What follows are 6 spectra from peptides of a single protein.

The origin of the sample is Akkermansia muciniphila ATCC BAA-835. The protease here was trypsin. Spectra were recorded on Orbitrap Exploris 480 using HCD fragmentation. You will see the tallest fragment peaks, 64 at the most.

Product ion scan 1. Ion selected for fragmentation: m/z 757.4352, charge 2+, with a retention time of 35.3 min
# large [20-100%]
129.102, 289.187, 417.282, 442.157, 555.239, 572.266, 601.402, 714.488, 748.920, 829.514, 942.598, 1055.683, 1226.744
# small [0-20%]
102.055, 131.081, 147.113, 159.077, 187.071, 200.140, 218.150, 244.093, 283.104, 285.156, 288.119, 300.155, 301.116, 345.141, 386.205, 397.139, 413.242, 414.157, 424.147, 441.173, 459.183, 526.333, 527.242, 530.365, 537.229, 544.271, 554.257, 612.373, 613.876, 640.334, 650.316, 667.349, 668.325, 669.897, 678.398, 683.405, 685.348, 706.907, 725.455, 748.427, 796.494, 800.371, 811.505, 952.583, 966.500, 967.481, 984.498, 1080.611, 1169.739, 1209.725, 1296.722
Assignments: y1 +K at 147.113, y2 +A at 218.150, y3 +A at 289.187, y4 +K at 417.282, y5 +I at 530.365, y6 +A at 601.402, y7 +L at 714.488, y8 +D at 829.514, y9 +L at 942.598, y10 +L at 1055.683, y12 +GN at 1226.744, y12++ at 613.876, y13++ +E at 678.398, y14++ +G at 706.907, b2 +TG at 159.077, b3 +E at 288.119, b4 +G at 345.141, b5 +N at 459.183, b6 +L at 572.266, b7 +L at 685.348, b8 +D at 800.371, b10 +LA at 984.498, b13 +IKA at 1296.722, y1-H2O at 129.102, y2-H2O at 200.140, y8-H2O at 811.505, y12-NH3 at 1209.725, b5-H2O at 441.173, b5-NH3 at 442.157, b6-H2O at 554.257, b6-NH3 at 555.239, b7-NH3 at 668.325, b10-NH3 at 967.481, a2 at 131.081, a6 at 544.271, parent-H2O++ at 748.427, parent-NH3++ at 748.920, internal GE at 187.071, internal GEG at 244.093, internal EGN-H2O at 283.104, internal GNL at 285.156, internal DLA at 300.155, internal EGN at 301.116, internal LDLA at 413.242, imm E at 102.055
Suggested sequence: TGEGNLLDLAIKAAK
P(correct): 0.99

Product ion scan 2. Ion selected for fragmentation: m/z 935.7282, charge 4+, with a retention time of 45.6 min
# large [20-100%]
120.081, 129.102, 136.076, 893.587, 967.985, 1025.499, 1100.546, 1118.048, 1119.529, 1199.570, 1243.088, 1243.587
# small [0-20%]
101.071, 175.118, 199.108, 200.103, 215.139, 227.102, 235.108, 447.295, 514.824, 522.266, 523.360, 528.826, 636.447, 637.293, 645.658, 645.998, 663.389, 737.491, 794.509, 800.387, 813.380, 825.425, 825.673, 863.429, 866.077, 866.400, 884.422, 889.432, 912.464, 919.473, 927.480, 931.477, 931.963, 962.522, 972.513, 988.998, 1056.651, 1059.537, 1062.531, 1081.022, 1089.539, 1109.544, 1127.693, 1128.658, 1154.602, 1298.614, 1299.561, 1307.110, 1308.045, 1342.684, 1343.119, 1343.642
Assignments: y1 +R at 175.118, y4 +FAE at 522.266, y5 +D at 637.293, y13++ at 813.380, y16++ +PLV at 967.985, y16+++ at 645.658, y17++ +D at 1025.499, y18++ +Q at 1089.539, y19++ +G at 1118.048, y20++ +Y at 1199.570, y21++ +S at 1243.088, y22++ +Q at 1307.110, b5 at 523.360, b6 +I at 636.447, b7 +T at 737.491, b8 +G at 794.509, b9 +V at 893.587, b9++ at 447.295, b10 +Y at 1056.651, b10++ at 528.826, b11 +A at 1127.693, y18-NH3++ at 1081.022, y22-NH3++ at 1298.614, parent-NH3++++ at 931.477, internal AQ at 200.103, internal IT at 215.139, internal YA at 235.108, imm Q at 101.071, imm F at 120.081, imm Y at 136.076, y16+++ 13C at 645.998, y21++ 13C at 1243.587
Suggested sequence: APIKLITGVYAQSYGQDPLVEEVRKMTDDFAER
P(correct): 0.99

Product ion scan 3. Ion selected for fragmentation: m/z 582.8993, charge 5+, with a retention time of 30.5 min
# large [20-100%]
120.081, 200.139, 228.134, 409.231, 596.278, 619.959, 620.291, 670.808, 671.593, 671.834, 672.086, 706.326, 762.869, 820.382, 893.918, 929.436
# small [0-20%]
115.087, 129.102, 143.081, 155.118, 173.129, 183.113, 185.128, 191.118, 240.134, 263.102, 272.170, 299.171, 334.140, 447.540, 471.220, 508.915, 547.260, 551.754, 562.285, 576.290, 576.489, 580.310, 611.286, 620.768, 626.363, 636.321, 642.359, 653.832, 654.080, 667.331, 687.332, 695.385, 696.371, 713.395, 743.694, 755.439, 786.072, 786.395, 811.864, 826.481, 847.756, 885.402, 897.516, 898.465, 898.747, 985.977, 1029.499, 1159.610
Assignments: y2 +PR at 272.170, y3 +H at 409.231, y5 +SD at 611.286, y9++ at 551.754, y11++ +TH at 670.808, y11+++ at 447.540, y12++ +A at 706.326, y12+++ at 471.220, y13++ +L at 762.869, y13+++ at 508.915, y14++ +D at 820.382, y14+++ at 547.260, y15++ +F at 893.918, y15+++ at 596.278, y16++ +A at 929.436, y16+++ at 619.959, y17++ +I at 985.977, y18++ +S at 1029.499, y23+++ at 847.756, b2 +NL at 228.134, b3 +A at 299.171, y14-NH3++ at 811.864, y15-NH3++ at 885.402, a2 at 200.139, internal AA-CO at 115.087, internal AA at 143.081, internal LA at 185.128, internal FD at 263.102, internal AFD at 334.140, imm F at 120.081, y16+++ 13C at 620.291
Suggested sequence: NLAAGQKGLSIAFDLATHRGYDSDHPR
P(correct): 0.99

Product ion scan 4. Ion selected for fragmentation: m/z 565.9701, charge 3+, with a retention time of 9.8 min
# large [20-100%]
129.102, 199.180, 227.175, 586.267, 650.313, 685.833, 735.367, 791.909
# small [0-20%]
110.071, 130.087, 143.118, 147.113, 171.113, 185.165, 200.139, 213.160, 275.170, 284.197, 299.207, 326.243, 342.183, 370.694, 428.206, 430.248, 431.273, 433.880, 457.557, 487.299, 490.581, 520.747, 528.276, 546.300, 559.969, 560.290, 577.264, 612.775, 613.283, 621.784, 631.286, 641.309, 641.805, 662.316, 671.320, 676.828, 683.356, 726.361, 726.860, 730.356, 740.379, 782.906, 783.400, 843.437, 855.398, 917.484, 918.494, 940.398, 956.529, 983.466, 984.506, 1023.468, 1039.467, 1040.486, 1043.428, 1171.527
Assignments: y1 +K at 147.113, y3 +GA at 275.170, y4 +R at 431.273, y5 +D at 546.300, y6 +H at 683.356, y6++ at 342.183, y7 +G at 740.379, y7++ at 370.694, y8 +D at 855.398, y8++ at 428.206, y9 +Q at 983.466, y10 +G at 1040.486, y10++ at 520.747, y11 +M at 1171.527, y11++ at 586.267, y12++ +K at 650.313, y13++ +A at 685.833, y13+++ at 457.557, y14++ +V at 735.367, y14+++ at 490.581, y15++ +L at 791.909, y15+++ at 528.276, b2 +IL at 227.175, b3 +V at 326.243, b9 at 956.529, y1-H2O at 129.102, y1-NH3 at 130.087, y2-H2O at 200.139, y10-NH3 at 1023.468, y11-H2O++ at 577.264, y12-H2O++ at 641.309, y12-NH3++ at 641.805, y13-H2O++ at 676.828, y14-H2O++ at 726.361, y14-NH3++ at 726.860, y15-H2O++ at 782.906, y15-NH3++ at 783.400, a2 at 199.180, parent-H2O+++ at 559.969, parent-NH3+++ at 560.290, internal VA-CO at 143.118, internal VA at 171.113, internal LV-CO at 185.165, internal LV at 213.160, internal LVA at 284.197, internal VAK at 299.207, internal VAKM at 430.248, imm H at 110.071
Suggested sequence: ILVAKMGQDGHDRGAK
P(correct): 0.99

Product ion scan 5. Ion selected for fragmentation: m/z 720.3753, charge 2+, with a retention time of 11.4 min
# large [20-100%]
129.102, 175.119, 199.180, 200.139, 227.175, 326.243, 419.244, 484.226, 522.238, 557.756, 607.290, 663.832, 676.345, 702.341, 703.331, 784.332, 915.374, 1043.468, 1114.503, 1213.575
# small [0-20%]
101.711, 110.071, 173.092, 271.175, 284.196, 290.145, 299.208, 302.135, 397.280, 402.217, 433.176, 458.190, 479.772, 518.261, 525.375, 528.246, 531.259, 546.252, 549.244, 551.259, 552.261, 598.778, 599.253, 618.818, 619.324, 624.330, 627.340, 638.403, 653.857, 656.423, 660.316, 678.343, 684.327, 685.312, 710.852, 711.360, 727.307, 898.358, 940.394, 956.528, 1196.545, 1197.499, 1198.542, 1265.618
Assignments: y1 +R at 175.119, y2 +D at 290.145, y4 +GH at 484.226, y5 +D at 599.253, y6 +Q at 727.307, y7 +G at 784.332, y8 +M at 915.374, y8++ at 458.190, y9 +K at 1043.468, y9++ at 522.238, y10 +A at 1114.503, y10++ at 557.756, y11 +V at 1213.575, y11++ at 607.290, y12++ +L at 663.832, b2 +IL at 227.175, b3 +V at 326.243, b4 +A at 397.280, b5 +K at 525.375, b9 at 956.528, b12 +GHD at 1265.618, y10-NH3++ at 549.244, y11-NH3 at 1196.545, y11-NH3++ at 598.778, b6-H2O at 638.403, a2 at 199.180, internal AK at 200.139, internal LVA at 284.196, internal VAK at 299.208, imm H at 110.071
Suggested sequence: ILVAKMGQDGHDR
P(correct): 0.99

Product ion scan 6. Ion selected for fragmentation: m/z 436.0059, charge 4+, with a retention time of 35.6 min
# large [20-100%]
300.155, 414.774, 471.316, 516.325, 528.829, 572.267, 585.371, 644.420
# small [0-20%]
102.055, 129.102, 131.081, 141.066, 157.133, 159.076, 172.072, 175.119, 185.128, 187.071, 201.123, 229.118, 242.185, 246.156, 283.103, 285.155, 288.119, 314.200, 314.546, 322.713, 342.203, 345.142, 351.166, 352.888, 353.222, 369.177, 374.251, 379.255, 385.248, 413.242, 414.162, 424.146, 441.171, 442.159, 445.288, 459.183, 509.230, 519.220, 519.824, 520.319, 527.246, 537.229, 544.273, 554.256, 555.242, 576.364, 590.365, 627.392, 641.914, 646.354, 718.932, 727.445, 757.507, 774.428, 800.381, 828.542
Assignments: y1 +R at 175.119, y2 +A at 246.156, y3 +K at 374.251, y4 +A at 445.288, y5 +A at 516.325, y6 +K at 644.420, y6++ at 322.713, y7 +I at 757.507, y7++ at 379.255, y8 +A at 828.542, y8++ at 414.774, y9++ +L at 471.316, y9+++ at 314.546, y10++ +D at 528.829, y10+++ at 352.888, y11++ +L at 585.371, y12++ +L at 641.914, y14++ +GN at 727.445, b2 +TG at 159.076, b3 +E at 288.119, b4 +G at 345.142, b5 +N at 459.183, b6 +L at 572.267, b8 +LD at 800.381, y6-NH3 at 627.392, y6-NH3++ at 314.200, y10-H2O++ at 519.824, y10-NH3++ at 520.319, y11-H2O++ at 576.364, y14-NH3++ at 718.932, b2-H2O at 141.066, b5-H2O at 441.171, b5-NH3 at 442.159, b6-H2O at 554.256, b6-NH3 at 555.242, a2 at 131.081, a6 at 544.273, internal LA-CO at 157.133, internal GN at 172.072, internal LA at 185.128, internal GE at 187.071, internal LD-CO at 201.123, internal LD at 229.118, internal IK at 242.185, internal GNL at 285.155, internal DLA at 300.155, internal LLD at 342.203, internal LDLA at 413.242, imm E at 102.055, y10+++ 13C at 353.222
Suggested sequence: TGEGNLLDLAIKAAKAR
P(correct): 0.99

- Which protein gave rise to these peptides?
  methylmalonyl-CoA mutase (Amuc_1983, B2UNS8).

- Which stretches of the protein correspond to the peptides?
  NLAAGQKGLSIAFDLATHRGYDSDHPR (96-122), TGEGNLLDLAIKAAK (512-526), TGEGNLLDLAIKAAKAR (512-528), APIKLITGVYAQSYGQDPLVEEVRKMTDDFAER (547-579), ILVAKMGQDGHDR (586-598), ILVAKMGQDGHDRGAK (586-601).

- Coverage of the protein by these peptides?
  93 out of 714 residues (13%).